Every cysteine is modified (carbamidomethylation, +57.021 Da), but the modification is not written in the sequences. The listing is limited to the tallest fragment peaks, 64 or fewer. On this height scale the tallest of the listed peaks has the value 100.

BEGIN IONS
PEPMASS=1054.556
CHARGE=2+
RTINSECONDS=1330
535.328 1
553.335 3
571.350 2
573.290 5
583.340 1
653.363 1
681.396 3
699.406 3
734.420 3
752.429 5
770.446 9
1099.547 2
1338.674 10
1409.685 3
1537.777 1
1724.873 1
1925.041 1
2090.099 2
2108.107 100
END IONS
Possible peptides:
1. LATVSVGAAPAAGAAAGGAAPAKEE	0.60
Labelled peaks: {"y5": 573.290, "y13": 1099.547, "y16": 1338.674, "y19": 1537.777, "b6": 571.350, "b8": 699.406, "b9": 770.446, "b6-18": 553.335, "b8-18": 681.396, "b9-18": 752.429, "parent": 2108.107}

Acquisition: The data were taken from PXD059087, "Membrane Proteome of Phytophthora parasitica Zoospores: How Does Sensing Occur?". Species: Phytophthora nicotianae. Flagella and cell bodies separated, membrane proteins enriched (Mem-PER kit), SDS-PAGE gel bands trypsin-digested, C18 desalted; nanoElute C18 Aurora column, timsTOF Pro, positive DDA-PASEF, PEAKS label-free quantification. The sample: material: zoospore flagella membrane fraction; time: zoospore stage; medium: V8 liquid medium, then 2% water agar for 7 days, zoospores released in water; extract: membrane-enriched (Mem-PER), SDS-PAGE gel band in-gel tryptic digest. Cleavage enzyme: trypsin. Mass spectrometer: timsTOF Pro.